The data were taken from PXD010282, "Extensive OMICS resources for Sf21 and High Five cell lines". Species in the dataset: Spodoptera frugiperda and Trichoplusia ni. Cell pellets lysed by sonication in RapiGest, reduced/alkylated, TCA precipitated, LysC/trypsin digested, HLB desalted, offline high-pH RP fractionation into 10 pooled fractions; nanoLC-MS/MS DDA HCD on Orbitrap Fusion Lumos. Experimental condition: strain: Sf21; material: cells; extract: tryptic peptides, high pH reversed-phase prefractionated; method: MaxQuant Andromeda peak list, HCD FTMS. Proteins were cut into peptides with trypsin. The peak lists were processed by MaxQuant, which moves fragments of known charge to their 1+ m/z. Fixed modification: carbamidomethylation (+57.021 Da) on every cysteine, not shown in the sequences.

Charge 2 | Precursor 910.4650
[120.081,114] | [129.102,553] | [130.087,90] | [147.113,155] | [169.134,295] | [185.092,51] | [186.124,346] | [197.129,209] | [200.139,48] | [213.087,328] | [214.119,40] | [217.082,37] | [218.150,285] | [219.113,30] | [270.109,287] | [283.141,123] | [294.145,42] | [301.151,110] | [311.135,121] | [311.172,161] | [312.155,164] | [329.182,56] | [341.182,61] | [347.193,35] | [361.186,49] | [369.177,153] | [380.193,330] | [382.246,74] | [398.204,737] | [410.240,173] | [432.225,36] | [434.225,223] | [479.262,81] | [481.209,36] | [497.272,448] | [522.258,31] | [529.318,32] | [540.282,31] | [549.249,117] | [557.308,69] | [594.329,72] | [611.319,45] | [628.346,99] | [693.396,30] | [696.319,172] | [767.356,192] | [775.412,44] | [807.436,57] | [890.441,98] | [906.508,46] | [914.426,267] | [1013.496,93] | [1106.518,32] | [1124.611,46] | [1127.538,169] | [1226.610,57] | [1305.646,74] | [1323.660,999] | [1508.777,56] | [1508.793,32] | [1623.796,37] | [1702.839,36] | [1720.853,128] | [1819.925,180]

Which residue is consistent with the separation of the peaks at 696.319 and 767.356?
Gap: 71.037 | Match: alanine (A) | Residue mass: 71.037

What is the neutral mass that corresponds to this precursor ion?
Subtract 1.00728 from the m/z and multiply the result by 2: 1818.915 Da.

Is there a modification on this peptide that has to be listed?
No reportable modification.

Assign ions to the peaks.
147.113 y1
218.150 y2
347.193 y3
434.225 y4
549.249 y5
696.319 y6
767.356 y7
914.426 y8
1013.496 y9
1127.538 y10
1226.610 y11
1323.660 y12
1508.777 y14
1623.796 y15
1720.853 y16
197.129 b2
312.155 b3
369.177 b4
497.272 b5
594.329 b6
693.396 b7
807.436 b8
906.508 b9
1124.611 b11
129.102 y1-H2O
130.087 y1-NH3
200.139 y2-H2O
329.182 y3-H2O
1305.646 y12-H2O
1702.839 y16-H2O
294.145 b3-H2O
479.262 b5-H2O
169.134 a2
341.182 a4
1819.925 p
185.092 int. PD-CO
186.124 int. GK
213.087 int. PD
214.119 int. VN
217.082 int. SE
219.113 int. FA
270.109 int. PDG
301.151 int. DGK
311.172 int. PVN
361.186 int. NVF
382.246 int. GKPV
398.204 int. PDGK
410.240 int. PVNV
432.225 int. NVFA
481.209 int. FAFD
557.308 int. PVNVF
628.346 int. PVNVFA
120.081 imm F

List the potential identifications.
VPDGKPVNVFAFDSEAK (99%)

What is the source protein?
Inorganic pyrophosphatase (LOC118282016, A0A9R0ETK2, Spodoptera frugiperda), residues 245 to 261.